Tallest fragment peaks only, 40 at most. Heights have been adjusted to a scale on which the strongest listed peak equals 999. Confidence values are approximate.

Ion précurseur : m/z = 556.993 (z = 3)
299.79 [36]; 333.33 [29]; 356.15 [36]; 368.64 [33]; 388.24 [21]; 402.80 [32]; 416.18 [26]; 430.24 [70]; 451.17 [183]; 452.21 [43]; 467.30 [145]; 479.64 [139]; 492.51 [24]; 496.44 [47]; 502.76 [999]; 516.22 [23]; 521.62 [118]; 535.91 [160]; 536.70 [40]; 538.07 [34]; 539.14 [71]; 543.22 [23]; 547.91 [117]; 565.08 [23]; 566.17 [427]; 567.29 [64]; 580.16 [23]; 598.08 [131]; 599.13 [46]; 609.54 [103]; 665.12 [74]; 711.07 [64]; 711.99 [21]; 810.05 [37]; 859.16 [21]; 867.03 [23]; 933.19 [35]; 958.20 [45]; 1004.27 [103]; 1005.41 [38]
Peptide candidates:
1) [+304.2071]-IGTDIEAVDK[+304.2071], secure
Modified residues: a TMTpro tag on the N-terminus and a TMTpro tag on K10; Molecular formula: C61[13C]14H127N13[15N]4O24; Matched intensity: 64%; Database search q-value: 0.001; Residues whose order the peaks leave open: I1-G2, T3-I5
Peak annotations: 402.80 b5^2 | 451.17 y1 | 452.21 y1 13C | 467.30 b6^2 | 502.76 b7^2 | 566.17 y2 | 567.29 y2 13C | 598.08 y8^2 | 609.54 b9^2 | 665.12 y3 | 933.19 b6 | 1004.27 b7 | 1005.41 b7 13C

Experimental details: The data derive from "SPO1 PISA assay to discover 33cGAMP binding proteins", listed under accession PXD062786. Species of origin: Bacillus phage SPO1. The sample: material: phage-infected cell lysate; extract: soluble protein after heat treatment (PISA); multiplexed conditions: buffer control, 3′3′-cGAMP 200 µM, 3′3′-cGG 200 µM; heat gradient 48–58 °C. Proteins were digested with trypsin. Instrument used: Orbitrap Eclipse. Fragmentation used: CID. Fragments were measured at unit resolution, so match them within 0.5 m/z.